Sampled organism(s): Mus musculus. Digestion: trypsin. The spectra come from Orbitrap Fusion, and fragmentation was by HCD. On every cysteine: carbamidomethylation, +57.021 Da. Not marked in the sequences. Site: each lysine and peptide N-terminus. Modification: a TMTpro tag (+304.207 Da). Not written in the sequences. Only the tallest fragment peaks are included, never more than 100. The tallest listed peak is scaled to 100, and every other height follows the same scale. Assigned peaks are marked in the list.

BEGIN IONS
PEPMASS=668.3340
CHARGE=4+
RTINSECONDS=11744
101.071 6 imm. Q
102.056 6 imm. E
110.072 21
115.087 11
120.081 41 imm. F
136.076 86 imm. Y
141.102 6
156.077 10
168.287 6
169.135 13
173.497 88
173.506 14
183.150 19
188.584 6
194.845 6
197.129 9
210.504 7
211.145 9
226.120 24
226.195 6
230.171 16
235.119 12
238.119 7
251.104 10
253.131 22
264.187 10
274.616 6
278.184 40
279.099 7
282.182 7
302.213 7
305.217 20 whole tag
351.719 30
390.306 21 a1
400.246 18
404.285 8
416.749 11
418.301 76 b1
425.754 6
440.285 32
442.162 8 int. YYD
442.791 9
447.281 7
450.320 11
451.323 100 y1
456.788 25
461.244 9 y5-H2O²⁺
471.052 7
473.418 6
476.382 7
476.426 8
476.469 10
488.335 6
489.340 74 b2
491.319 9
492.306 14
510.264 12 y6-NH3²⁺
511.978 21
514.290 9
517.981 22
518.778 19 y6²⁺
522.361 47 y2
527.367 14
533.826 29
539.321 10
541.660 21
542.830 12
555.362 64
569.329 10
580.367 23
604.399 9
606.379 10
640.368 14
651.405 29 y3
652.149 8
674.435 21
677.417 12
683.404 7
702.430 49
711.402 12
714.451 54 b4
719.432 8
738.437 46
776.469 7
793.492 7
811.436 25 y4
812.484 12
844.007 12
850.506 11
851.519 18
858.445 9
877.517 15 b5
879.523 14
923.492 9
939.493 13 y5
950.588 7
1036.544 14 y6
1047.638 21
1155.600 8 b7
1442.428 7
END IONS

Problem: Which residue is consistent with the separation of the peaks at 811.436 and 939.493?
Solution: It works out to 128.057, which fits glutamine (Q) (residue mass 128.059).

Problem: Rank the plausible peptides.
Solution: {"IAPQYYDMSNFPQCEAK": "very high"}

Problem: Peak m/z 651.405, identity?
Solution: m/z 651.405 is assigned as y3, that is, the last 3 residues (EAK), charge 1+.